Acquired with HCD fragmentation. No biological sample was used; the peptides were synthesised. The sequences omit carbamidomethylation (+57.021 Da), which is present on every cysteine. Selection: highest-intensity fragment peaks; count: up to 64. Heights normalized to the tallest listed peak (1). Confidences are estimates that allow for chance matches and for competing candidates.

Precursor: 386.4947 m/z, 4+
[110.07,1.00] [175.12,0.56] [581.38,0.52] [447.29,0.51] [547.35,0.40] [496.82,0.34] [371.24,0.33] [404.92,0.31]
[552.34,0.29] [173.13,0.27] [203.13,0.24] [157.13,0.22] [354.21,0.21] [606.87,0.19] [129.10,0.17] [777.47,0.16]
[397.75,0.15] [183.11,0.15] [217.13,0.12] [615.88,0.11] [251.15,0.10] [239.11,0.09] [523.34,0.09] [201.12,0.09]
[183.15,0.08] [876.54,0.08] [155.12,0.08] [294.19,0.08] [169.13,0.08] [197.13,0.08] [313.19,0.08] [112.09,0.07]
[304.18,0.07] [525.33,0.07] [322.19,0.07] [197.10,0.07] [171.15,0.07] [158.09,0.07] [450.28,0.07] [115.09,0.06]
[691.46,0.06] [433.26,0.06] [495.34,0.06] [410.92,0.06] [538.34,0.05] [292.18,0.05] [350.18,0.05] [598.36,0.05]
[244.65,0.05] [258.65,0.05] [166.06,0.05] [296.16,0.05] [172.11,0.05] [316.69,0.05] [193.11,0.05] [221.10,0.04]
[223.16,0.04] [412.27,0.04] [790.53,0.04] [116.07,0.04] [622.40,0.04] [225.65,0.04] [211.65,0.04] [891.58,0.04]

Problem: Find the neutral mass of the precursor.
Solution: The value is 1541.950 Da, the product of (m/z − 1.00728) and 4.

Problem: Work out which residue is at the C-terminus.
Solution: Arginine [R].

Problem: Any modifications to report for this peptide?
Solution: No, there is none to report.

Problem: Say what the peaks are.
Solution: {"y1+ +R": 175.12, "y3+ +PV": 371.24, "y5+ +PI": 581.38, "y7++ +GR": 397.75, "y8++ +V": 447.29, "y9++ +V": 496.82, "y10++ +T": 547.35, "y11++ +H": 615.88, "y11+++": 410.92, "b4+": 450.28, "b4++": 225.65, "y1-NH3+": 158.09, "y3-NH3+": 354.21, "y7-NH3+": 777.47, "y8-NH3+": 876.54, "y10-H2O++": 538.34, "y11-H2O++": 606.87, "b2-NH3+": 183.11, "b4-NH3+": 433.26, "b4-NH3++": 217.13, "PV-CO internal": 169.13, "TV-CO internal": 173.13, "PV internal": 197.13, "TV internal": 201.12, "HT-H2O internal": 221.10, "IH-CO internal": 223.16, "HT internal": 239.11, "IH internal": 251.15, "AIH internal": 322.19, "VVGR internal": 412.27, "H immonium": 110.07, "R-NH3 immonium": 112.09}

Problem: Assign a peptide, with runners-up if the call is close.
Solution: KAIHTVVGRPIPVR [high, 99%]